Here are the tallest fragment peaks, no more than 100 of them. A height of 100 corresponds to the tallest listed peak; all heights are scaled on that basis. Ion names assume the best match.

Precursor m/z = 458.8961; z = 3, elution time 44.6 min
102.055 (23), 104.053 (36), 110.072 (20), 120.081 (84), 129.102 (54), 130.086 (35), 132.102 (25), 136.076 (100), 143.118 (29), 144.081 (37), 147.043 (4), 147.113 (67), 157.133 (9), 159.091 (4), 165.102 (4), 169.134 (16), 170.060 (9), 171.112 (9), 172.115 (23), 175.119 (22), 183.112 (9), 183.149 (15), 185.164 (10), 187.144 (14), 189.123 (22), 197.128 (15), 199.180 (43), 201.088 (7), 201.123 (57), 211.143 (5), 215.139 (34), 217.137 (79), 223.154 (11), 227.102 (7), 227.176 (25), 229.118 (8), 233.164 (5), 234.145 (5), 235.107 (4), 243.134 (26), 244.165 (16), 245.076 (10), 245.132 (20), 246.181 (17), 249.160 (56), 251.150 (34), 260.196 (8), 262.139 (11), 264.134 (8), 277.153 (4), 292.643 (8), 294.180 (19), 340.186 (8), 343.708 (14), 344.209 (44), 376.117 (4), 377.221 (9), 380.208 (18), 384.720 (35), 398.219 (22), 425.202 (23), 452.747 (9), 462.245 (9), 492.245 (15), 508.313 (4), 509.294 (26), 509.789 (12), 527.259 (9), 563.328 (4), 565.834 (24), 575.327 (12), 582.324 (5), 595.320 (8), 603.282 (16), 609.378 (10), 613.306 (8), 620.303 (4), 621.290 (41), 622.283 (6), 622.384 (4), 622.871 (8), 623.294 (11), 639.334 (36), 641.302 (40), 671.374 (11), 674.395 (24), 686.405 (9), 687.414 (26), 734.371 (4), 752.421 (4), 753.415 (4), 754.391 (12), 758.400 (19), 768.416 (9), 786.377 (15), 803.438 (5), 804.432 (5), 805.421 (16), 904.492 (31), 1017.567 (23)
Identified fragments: y1 +K 147.11, y2 +V 246.18, y3 +M 377.22, y4 +N(deam) 492.25, y5 +E 621.29, y6 +L 734.37, b2 +HL 251.15, b3 +F 398.22, b4 +E 527.26, b4++ 264.13, b5++ +G 292.64, b6 +G 641.30, b7 +L 754.39, y1-H2O 129.10, y1-NH3 130.09, y5-H2O 603.28, b3-H2O 380.21, b6-H2O 623.29, a2 223.15, a6 613.31, internal-EN(deam)M 376.12, Imm-E 102.06, Imm-M 104.05, Imm-H 110.07, Imm-F 120.08
Peptide candidates: {"HLFEGGLEN(deam)MVK": "99%"}
Modifications: deamidation on N9
Chemical formula: C61H95N15O19S
Calculated monoisotopic mass: 1373.6649 Da
Explained intensity: 31%
Cleavages seen: 10 of 11
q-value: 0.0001
From protein: Troponin T (PSYICH_LOCUS3557, A0A9P0CMD6)
Position in protein: 283-294

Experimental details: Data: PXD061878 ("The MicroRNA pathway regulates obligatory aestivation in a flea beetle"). Sampled organism(s): Psylliodes chrysocephalus. Sample details: material: whole body, adult females (pool of 4). The enzyme used for digestion was trypsin. The instrument was Q Exactive, and the fragmentation method was HCD.